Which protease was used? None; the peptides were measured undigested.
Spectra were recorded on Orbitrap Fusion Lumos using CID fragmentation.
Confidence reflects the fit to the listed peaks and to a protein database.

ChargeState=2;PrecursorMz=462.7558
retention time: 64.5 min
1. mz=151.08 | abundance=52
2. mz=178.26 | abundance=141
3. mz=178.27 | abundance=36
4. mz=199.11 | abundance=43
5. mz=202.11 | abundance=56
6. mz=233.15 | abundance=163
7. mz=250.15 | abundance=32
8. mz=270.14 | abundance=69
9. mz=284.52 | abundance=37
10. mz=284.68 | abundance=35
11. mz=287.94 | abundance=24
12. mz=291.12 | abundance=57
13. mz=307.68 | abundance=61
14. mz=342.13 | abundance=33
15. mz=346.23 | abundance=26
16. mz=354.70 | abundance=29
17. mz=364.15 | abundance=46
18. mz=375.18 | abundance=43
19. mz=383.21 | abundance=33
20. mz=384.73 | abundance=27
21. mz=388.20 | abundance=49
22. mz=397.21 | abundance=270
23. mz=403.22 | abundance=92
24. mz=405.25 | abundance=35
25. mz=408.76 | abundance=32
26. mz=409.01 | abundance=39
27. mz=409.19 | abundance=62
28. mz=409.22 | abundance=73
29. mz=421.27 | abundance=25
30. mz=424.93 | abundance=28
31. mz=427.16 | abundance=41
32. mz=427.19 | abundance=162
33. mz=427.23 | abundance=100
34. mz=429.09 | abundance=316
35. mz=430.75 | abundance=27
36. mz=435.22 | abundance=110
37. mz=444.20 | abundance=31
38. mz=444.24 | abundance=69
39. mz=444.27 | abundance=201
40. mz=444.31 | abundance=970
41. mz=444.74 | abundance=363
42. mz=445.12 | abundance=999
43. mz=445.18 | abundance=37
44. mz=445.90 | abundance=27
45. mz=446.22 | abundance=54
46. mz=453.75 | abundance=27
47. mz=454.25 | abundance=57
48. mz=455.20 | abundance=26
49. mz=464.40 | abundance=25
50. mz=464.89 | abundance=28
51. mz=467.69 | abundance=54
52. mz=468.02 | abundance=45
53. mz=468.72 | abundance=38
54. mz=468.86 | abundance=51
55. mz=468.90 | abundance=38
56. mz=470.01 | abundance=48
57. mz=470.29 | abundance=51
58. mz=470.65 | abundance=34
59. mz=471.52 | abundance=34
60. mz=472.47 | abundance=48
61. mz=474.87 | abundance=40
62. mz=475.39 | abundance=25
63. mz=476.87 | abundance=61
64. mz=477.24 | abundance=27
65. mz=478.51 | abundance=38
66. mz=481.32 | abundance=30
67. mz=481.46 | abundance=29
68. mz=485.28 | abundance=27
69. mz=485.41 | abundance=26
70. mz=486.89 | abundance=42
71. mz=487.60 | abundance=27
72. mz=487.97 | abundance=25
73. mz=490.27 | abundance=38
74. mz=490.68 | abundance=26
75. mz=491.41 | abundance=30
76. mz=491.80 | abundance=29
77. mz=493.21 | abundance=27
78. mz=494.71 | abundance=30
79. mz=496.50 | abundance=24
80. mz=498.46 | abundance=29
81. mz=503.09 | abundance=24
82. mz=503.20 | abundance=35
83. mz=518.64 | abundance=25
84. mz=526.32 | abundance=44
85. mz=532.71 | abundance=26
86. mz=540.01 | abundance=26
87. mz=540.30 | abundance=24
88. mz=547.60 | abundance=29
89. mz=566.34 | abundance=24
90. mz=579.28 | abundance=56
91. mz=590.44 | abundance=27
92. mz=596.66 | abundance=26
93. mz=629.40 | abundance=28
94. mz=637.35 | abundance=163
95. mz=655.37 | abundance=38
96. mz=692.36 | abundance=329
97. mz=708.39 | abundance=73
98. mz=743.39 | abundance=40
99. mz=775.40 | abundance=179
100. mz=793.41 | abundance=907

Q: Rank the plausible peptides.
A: TPAPPDLTL (99%)

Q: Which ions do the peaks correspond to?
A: 233.15 y2, 346.23 y3, 655.37 y6, 199.11 b2, 270.14 b3, 579.28 b6, 692.36 b7, 793.41 b8, 540.30 y5-H2O, 637.35 y6-H2O, 708.39 y7-H2O, 775.40 b8-H2O, 453.75 prec-H2O++